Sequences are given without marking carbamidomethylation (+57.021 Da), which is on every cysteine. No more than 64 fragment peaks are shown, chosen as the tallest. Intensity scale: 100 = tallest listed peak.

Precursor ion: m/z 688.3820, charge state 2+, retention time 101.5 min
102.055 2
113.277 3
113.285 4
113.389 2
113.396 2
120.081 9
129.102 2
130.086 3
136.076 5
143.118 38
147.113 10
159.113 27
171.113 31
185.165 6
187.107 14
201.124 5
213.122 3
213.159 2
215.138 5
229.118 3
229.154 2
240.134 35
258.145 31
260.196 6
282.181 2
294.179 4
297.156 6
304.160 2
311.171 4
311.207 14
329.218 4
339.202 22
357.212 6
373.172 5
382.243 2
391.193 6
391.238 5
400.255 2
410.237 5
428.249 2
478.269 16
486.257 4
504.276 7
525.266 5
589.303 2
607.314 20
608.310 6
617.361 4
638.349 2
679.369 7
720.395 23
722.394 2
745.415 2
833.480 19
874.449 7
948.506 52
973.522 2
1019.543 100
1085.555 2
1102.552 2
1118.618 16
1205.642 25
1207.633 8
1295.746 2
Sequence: GLSVADLIESMLK (prob. 0.99)
Theoretical neutral mass: 1374.7429 Da; Error: +4.8 ppm; Share of listed intensity explained: 81%; Cleavages seen: 11 of 12; Protein: L-lactate dehydrogenase B chain (LDHB, P07195); Specificity: one end was not made by the enzyme; Stretches of unproven order: G1-L2
Assignments:
- 102.055: imm. E
- 129.102: y1-H2O
- 130.086: y1-NH3
- 143.118: a2
- 147.113: y1
- 159.113: internal-SV-CO
- 171.113: b2
- 187.107: internal-SV
- 201.124: internal-LS
- 229.118: internal-DL
- 240.134: b3-H2O
- 258.145: b3
- 260.196: y2
- 329.218: a4
- 339.202: b4-H2O
- 357.212: b4
- 373.172: internal-SVAD
- 391.238: y3
- 400.255: a5
- 410.237: b5-H2O
- 428.249: b5
- 478.269: y4
- 525.266: b6-H2O
- 589.303: y5-H2O
- 607.314: y5
- 638.349: b7-H2O
- 679.369: p-H2O²⁺
- 720.395: y6
- 833.480: y7
- 948.506: y8
- 1019.543: y9
- 1118.618: y10
- 1205.642: y11

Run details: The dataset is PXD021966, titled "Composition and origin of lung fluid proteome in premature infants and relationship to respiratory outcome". The sample was taken from Homo sapiens. Recorded for this sample: material: tracheal aspirate; clinical group: intubated premature infant with lung injury. The digest was prepared with trypsin. The peptide ions were fragmented by HCD; the mass spectrometer was Q Exactive.